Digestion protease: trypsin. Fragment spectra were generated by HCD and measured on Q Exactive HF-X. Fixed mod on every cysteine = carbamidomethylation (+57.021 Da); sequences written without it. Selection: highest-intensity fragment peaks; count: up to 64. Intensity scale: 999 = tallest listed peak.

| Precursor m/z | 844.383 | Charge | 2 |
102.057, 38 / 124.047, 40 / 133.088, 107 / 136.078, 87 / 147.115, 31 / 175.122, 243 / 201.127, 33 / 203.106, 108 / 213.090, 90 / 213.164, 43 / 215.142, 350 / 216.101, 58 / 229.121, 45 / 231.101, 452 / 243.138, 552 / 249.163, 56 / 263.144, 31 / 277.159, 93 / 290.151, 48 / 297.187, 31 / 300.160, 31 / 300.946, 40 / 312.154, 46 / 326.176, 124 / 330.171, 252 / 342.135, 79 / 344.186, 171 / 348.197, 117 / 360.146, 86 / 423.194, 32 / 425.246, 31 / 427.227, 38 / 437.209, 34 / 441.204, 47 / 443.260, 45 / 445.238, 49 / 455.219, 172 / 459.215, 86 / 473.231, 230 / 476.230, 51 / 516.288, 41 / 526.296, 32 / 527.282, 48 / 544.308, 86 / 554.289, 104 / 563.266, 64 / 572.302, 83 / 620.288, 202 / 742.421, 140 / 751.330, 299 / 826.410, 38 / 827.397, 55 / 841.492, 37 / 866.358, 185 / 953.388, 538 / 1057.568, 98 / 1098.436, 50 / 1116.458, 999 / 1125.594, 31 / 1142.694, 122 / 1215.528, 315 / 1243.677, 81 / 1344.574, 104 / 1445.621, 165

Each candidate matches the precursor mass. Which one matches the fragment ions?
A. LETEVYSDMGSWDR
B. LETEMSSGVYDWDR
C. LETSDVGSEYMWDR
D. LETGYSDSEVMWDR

A - LETEVYSDMGSWDR.

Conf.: very strong
Assigned peaks:
Imm-E: 102.057
Imm-Y: 136.078
y1: 175.122
EV-CO internal: 201.127
ET-CO internal: 203.106
ET-H2O internal: 213.090
a2: 215.142
EV internal: 229.121
ET internal: 231.101
b2: 243.138
VY internal: 263.144
y2: 290.151
b3-H2O: 326.176
TEV internal: 330.171
ETE-H2O internal: 342.135
b3: 344.186
ETE internal: 360.146
a4: 445.238
b4-H2O: 455.219
ETEV internal: 459.215
b4: 473.231
y3: 476.230
a5: 544.308
b5-H2O: 554.289
y4: 563.266
b5: 572.302
y5: 620.288
y6: 751.330
y7: 866.358
y8: 953.388
y9: 1116.458
y10: 1215.528
y11: 1344.574
y12: 1445.621